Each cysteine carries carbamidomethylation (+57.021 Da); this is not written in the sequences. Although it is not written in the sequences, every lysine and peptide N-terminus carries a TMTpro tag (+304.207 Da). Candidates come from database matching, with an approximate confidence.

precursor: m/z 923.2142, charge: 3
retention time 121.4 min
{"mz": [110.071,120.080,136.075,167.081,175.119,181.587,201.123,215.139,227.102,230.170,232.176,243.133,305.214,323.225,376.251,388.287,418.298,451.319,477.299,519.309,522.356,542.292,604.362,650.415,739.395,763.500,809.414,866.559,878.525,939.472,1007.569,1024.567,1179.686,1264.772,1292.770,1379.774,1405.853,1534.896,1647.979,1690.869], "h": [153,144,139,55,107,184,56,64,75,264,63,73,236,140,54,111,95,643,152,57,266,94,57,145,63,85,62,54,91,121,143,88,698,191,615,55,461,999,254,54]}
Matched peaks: 451.319 y1 +K | 522.356 y2 +A | 650.415 y3 +Q | 763.500 y4 +L | 878.525 y5 +D | 1007.569 y6 +E | 866.559 b2 +KE | 477.299 b3++ +S | 1179.686 b5 +PE | 1292.770 b6 +L | 1405.853 b7 +L | 1534.896 b8 +E | 1647.979 b9 +L | 1264.772 a6 | 215.139 internal EL-CO | 227.102 internal PE | 243.133 internal EL | 305.214 whole tag
Match: KESPELLELIEDLQAK 99%
Modifications: only the fixed ones
Formula: C106[13C]21H214N22[15N]6O38
Mass error: +0.3 ppm
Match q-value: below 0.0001
Source protein: Something about silencing protein 10 (Utp3, Q9JI13)
Taxon: Mus musculus
Residues the ladder does not order: K1-E2, P4-E5

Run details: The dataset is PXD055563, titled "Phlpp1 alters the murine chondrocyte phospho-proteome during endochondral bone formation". The specimen is from Mus musculus. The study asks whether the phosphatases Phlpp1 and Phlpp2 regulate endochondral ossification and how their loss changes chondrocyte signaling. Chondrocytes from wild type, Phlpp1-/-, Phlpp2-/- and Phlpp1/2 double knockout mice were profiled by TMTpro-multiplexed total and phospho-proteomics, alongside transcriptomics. Recorded for this sample: material: chondrocytes; extract: total protein (unenriched); fraction: 06. Proteins were proteolysed with trypsin. Data acquired on Orbitrap Fusion Lumos.